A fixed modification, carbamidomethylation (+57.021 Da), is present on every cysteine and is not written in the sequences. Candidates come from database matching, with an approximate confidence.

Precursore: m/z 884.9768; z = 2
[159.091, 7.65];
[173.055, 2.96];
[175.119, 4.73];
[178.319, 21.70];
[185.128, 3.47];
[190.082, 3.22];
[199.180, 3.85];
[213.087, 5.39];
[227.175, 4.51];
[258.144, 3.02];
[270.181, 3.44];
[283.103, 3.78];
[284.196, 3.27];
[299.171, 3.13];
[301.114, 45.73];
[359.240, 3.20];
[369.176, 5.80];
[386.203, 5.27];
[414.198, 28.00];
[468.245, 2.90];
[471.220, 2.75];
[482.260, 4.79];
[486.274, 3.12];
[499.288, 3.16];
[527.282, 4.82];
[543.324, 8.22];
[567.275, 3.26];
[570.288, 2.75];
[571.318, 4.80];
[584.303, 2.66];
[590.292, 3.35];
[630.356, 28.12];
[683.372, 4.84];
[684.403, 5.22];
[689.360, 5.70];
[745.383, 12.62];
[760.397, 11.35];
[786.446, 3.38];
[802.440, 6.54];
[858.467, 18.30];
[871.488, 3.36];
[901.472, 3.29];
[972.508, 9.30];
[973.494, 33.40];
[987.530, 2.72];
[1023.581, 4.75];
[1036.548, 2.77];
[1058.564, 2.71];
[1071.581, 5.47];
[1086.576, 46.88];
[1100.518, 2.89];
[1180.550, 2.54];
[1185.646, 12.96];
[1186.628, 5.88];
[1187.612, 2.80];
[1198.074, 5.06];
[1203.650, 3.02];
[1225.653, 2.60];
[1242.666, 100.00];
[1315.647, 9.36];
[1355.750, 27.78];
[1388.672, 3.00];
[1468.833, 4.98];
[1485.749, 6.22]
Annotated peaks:
173.055: b2+
175.119: y1+
185.128: internal LA
199.180: internal LI-CO
227.175: internal LI
270.181: internal IGV
283.103: b3-H2O+
284.196: internal LIG
299.171: internal GQL
301.114: b3+
359.240: y3+
386.203: a4+
414.198: b4+
499.288: a5+
527.282: b5+
543.324: y5+
567.275: b6-NH3+
584.303: b6+
630.356: y6+
683.372: b7+
745.383: y7+
858.467: y8+
973.494: y9+
1086.576: y10+
1185.646: y11+
1242.666: y12+
1355.750: y13+
1468.833: y14+
Peptide candidates:
* DGQLIGVLDLDSPSLAR, very strong, 99%
Modified residues: none
Chemical formula: C76H129N21O27
Mass error: +1.3 ppm
Matched intensity: 70%
Backbone bonds with an ion: 13 of 16

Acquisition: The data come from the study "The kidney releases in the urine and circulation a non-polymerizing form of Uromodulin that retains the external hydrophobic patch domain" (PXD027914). Recorded for this sample: organism: Homo sapiens; method: Orbitrap Fusion Lumos, trypsin digest, EThcD. Protease used: trypsin. These are HCD spectra.